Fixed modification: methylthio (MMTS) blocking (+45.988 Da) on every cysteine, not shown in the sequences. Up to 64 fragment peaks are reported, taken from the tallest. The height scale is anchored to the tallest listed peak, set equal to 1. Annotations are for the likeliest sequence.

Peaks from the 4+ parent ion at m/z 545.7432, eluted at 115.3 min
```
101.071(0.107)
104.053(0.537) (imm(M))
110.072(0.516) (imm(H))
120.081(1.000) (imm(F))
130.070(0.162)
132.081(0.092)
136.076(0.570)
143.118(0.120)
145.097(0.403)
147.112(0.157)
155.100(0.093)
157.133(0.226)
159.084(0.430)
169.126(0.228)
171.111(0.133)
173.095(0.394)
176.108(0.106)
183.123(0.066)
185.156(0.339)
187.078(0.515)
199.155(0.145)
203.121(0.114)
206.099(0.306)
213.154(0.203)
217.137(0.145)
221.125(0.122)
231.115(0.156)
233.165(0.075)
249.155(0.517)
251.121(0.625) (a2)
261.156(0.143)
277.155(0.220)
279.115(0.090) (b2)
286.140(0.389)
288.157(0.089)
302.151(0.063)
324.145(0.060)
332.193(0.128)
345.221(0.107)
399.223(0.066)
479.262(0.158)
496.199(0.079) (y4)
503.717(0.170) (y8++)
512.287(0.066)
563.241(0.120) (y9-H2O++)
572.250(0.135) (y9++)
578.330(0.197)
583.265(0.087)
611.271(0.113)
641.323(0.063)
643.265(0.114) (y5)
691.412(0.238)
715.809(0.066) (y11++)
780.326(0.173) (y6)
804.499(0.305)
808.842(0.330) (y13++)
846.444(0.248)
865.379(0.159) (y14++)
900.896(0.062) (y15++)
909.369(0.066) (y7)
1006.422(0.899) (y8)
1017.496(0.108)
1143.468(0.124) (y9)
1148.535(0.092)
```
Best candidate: MFTALGETWHPEHFTCAR (0.99)
Precursor error: -0.0 ppm
Bond coverage: 11 of 17
Protein: Leupaxin (LPXN, A0A3Q3AMV2)
Position in protein: 187-204
Taxon: Gallus gallus
Precursor neutral mass: 2178.944 Da
Order not shown by the fragments: M1-F2, G6-E7, T8-W9, T15-R18
Another precursor seems to contribute: DAVLLVFANK (2+, m/z 545.32): y1 147.112, y2 261.156, b3 286.140, y3 332.193, b4 399.223, y4 479.262, y5 578.330, y6 691.412, y7 804.499

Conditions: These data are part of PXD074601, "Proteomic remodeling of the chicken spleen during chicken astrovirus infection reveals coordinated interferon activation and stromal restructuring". Source organism: Gallus gallus. Recorded for this sample: strain: specific-pathogen-free White Leghorn; material: spleen; time: 4 days post-infection. Digestion protease: trypsin. Spectra were acquired on Q Exactive.